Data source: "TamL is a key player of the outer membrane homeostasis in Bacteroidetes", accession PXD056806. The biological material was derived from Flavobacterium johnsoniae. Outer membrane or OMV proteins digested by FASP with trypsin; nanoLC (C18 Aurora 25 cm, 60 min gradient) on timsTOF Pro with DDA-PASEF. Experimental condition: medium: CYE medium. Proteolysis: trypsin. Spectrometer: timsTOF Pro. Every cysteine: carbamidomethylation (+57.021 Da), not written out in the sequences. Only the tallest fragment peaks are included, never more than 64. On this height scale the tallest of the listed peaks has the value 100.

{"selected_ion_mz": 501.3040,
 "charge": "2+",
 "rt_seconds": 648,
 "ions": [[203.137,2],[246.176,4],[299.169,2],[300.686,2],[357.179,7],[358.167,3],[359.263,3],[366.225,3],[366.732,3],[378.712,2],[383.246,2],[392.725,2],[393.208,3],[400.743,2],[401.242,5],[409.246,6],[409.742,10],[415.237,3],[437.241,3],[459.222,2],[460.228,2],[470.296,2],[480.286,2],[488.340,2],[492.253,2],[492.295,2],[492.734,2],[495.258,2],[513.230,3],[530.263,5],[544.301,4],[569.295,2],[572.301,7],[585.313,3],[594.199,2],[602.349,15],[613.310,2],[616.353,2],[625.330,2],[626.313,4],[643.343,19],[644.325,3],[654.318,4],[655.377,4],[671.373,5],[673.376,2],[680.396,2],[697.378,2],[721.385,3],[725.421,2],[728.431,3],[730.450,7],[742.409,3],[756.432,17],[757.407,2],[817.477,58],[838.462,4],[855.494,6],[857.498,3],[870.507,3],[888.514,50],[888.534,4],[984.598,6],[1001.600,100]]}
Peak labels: 1001.600 precursor | 817.477 y7 | 888.514 y8 | 643.343 b6 | 756.432 b7 | 602.349 y5 | 730.450 y6 | 357.179 NEI internal | 855.494 b8 | 409.246 y7²⁺ | 626.313 b6-NH3 | 838.462 b8-NH3 | 585.313 y5-NH3 | 359.263 y3 | 728.431 a7 | 870.507 y8-H2O | 625.330 b6-H2O | 378.712 b7²⁺ | 470.296 y4-H2O | 492.295 precursor-H2O²⁺ | 459.222 SKNE internal
Top hit: LASKNEIVK
Estimated confidence: 99%
Alternative assignments: none
Formula: C44H80N12O14 | Error: +1.7 ppm | Share of listed intensity explained: 71% | Bonds covered: 7 of 8 | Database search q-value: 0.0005 | Protein: Large ribosomal subunit protein uL15 (rplO, A5FN02) | Location: 106-114 | Organism: Flavobacterium johnsoniae | Observed mass: 1000.593 Da | Residues whose order the peaks leave open: N5-E6